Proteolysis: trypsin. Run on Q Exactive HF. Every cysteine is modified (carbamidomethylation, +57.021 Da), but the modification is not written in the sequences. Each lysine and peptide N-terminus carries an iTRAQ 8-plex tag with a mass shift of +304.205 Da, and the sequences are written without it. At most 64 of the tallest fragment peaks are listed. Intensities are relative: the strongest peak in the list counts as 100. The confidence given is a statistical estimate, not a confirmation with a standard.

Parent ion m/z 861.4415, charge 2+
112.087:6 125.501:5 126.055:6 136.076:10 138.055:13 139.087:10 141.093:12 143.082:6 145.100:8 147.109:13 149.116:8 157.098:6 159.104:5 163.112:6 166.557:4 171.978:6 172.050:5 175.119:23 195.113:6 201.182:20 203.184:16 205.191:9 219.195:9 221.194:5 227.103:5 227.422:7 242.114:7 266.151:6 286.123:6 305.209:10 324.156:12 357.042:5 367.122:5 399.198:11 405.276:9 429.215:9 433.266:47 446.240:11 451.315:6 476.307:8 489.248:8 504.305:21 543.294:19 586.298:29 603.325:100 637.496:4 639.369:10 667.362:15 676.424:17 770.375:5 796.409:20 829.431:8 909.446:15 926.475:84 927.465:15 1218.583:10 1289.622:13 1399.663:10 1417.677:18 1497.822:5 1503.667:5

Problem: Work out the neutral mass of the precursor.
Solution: 1720.868 Da; that is (m/z − 1.00728) times 2.

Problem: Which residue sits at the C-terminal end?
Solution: Arginine, symbol R.

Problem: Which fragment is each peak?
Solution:
175.119 y1 +R
603.325 y5
829.431 y7 +PE
926.475 y8 +P
1218.583 y10 +YE
1289.622 y11 +A
433.266 b1 +Q
504.305 b2 +A
667.362 b3 +Y
796.409 b4 +E
489.248 y4-NH3
586.298 y5-NH3
909.446 y8-NH3
405.276 a1
476.307 a2
639.369 a3
195.113 int. PP
227.103 int. EP
266.151 int. PPA
324.156 int. EPP
429.215 int. PPAY
112.087 Imm-R-NH3
136.076 Imm-Y

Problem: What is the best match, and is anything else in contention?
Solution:
#1 QAYEPPEPPAYR 0.99